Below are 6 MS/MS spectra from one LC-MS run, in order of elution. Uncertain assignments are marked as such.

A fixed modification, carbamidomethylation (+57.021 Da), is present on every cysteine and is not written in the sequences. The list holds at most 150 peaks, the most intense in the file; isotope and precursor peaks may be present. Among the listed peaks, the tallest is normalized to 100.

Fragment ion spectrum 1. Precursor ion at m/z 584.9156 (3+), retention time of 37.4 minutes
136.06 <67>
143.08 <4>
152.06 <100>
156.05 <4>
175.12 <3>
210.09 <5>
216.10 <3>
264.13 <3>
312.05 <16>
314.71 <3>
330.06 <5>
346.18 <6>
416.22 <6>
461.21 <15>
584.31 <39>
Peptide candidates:
1) SRTAS[Phospho]LTSAAS[Phospho]VDGNR (speculative, 20%)
2) SRTASLTS[Phospho]AAS[Phospho]VDGNR (speculative, 15%)
3) SRTAS[Phospho]LTS[Phospho]AASVDGNR (speculative, 15%)
4) SRTASLT[Phospho]SAAS[Phospho]VDGNR (speculative, 10%)
Localization is not certain.
Peaks accounted for (first sequence): y4 (461.21), b4 (416.22), y3 (346.18), y1 (175.12)

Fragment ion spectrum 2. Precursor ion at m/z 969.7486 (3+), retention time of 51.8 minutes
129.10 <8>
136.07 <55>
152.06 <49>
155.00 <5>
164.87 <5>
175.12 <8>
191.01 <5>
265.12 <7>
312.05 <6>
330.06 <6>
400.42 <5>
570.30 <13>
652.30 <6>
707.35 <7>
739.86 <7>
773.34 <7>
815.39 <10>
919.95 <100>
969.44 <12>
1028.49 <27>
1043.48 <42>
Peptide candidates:
1) EY[Phospho]YSTESEPLTNGGQKPSSSDTFFR (speculative, 15%)
2) EYY[Phospho]STESEPLTNGGQKPSSSDTFFR (speculative, 15%)
3) EYYS[Phospho]TESEPLTNGGQKPSSSDTFFR (speculative, 15%)
4) EYYSTES[Phospho]EPLTNGGQKPSSSDTFFR (speculative, 10%)
Localization is not certain.
Peaks accounted for (first sequence): y17²⁺ (919.95), y9 (1043.48), y4 (570.30), y1 (175.12)

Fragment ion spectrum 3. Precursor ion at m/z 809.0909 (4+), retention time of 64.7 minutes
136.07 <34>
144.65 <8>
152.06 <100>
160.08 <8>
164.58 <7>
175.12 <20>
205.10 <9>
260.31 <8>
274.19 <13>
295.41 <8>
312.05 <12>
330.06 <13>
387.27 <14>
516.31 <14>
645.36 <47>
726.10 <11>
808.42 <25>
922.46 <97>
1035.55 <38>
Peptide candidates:
1) MTEEEVEMLVAGHEDS[Phospho]NGCINYEELVR (tentative, 45%)
2) MT[Phospho]EEEVEMLVAGHEDSNGCINYEELVR (tentative, 40%)
Localization is not certain.
Peaks accounted for (first sequence): y7 (922.46), y5 (645.36), y8 (1035.55), y1 (175.12), y4 (516.31), y3 (387.27), y2 (274.19), a2 (205.10)

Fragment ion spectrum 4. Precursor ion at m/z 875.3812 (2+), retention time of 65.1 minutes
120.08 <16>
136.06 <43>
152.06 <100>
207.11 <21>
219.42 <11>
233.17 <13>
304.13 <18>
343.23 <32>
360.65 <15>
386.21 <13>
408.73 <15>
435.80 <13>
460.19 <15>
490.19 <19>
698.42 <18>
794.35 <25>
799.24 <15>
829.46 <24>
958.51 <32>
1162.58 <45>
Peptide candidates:
1) S[Phospho]FSADGFEMLQNPVK (tentative, 45%)
2) SFS[Phospho]ADGFEMLQNPVK (tentative, 45%)
Localization is not certain.
Peaks accounted for (first sequence): y10 (1162.58), y3 (343.23), y8 (958.51), y7 (829.46), b5-H3PO4 (490.19), y6 (698.42), b3-H3PO4 (304.13), immonium F (120.08)

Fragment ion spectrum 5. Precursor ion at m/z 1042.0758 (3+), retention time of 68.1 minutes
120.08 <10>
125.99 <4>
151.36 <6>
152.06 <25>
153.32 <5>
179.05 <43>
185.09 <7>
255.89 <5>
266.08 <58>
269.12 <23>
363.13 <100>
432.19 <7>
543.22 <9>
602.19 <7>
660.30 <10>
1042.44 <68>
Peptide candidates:
1) RY[Phospho]SDGWCEGVSSEGTGFFPGNYVEPSC (speculative, 20%)
2) RYSDGWCEGVSSEGTGFFPGNY[Phospho]VEPSC (speculative, 10%)
3) RYSDGWCEGVS[Phospho]SEGTGFFPGNYVEPSC (speculative, 10%)
4) RYSDGWCEGVSS[Phospho]EGTGFFPGNYVEPSC (speculative, 10%)
Localization is not certain.
Peaks accounted for (first sequence): y3 (363.13), y2 (266.08), y1 (179.05), internal PGN (269.12), internal PGNYVE (660.30), immonium F (120.08), b4 (602.19), internal PGNY (432.19), internal PS (185.09)

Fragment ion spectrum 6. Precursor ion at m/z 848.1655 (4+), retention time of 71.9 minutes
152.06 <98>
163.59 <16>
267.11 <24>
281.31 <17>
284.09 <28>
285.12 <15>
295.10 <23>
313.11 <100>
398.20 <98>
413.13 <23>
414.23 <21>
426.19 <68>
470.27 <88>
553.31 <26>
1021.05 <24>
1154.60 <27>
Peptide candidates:
1) [Gln->pyro-Glu]-QGSGLFSNVLISGHGPGAHPQLPLT[Phospho]PLT[Phospho]PTPR (tentative, 60%)
Peaks accounted for: b4 (313.11), a5 (398.20), y4 (470.27), b5 (426.19), y10-H3PO4 (1154.60), y5-H3PO4 (553.31), b4-H2O (295.10), internal SNVL (414.23), a4 (285.12)

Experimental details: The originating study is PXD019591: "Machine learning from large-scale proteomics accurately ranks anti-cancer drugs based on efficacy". Taxon: Homo sapiens. Conditions of this sample: material: cancer cell line. The protein sample was treated with trypsin for digestion. Run on Q Exactive Plus.